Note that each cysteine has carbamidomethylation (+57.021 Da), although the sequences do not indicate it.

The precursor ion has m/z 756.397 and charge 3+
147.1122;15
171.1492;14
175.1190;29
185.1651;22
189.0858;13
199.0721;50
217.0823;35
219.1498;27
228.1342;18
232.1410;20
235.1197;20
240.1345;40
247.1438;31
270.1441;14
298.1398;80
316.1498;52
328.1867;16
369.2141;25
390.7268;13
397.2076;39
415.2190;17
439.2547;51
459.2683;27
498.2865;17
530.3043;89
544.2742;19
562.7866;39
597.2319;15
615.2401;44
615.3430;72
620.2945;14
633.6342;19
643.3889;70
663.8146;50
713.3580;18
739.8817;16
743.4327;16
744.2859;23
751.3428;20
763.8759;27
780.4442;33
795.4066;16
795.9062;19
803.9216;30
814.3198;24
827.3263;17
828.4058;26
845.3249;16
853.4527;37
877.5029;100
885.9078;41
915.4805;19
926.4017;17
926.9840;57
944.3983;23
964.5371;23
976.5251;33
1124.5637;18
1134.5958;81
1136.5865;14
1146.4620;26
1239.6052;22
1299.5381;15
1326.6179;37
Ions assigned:
mz,ion
147.11,y1
615.34,y6
743.43,y7
1134.60,y10
739.88,y13++
803.92,y14++
853.45,y15++
926.98,y16++
976.53,y17++
217.08,b2
316.15,b3
415.22,b4
795.41,y14-NH3++
199.07,b2-H2O
298.14,b3-H2O
397.21,b4-H2O
544.27,b5-H2O
189.09,a2
795.91,y14-NH3++ isotope
Best candidate: ESVVFVQTDKPMYKPGQSVK
ID confidence: 99%
Monoisotopic mass: 2266.1668 Da | Share of listed intensity explained: 35% | Cleavages seen: 10 of 19 | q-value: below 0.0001 | Neutral mass: 2266.169 Da | Residues the ladder does not order: E1-S2, T8-K10, P11-Y13, P15-V19

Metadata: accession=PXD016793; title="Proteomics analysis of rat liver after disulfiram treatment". The sample material stems from Rattus norvegicus. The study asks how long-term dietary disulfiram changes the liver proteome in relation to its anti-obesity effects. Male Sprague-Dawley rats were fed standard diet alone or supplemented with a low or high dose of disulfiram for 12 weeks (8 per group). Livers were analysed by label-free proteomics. Recorded for this sample: strain: Sprague-Dawley; material: liver; treatment: none (standard diet alone); dose: 0 mg/kg body weight; medium: standard diet; time: 12 weeks. Enzyme used for proteolysis: trypsin. Recorded with HCD fragmentation (instrument: Q Exactive).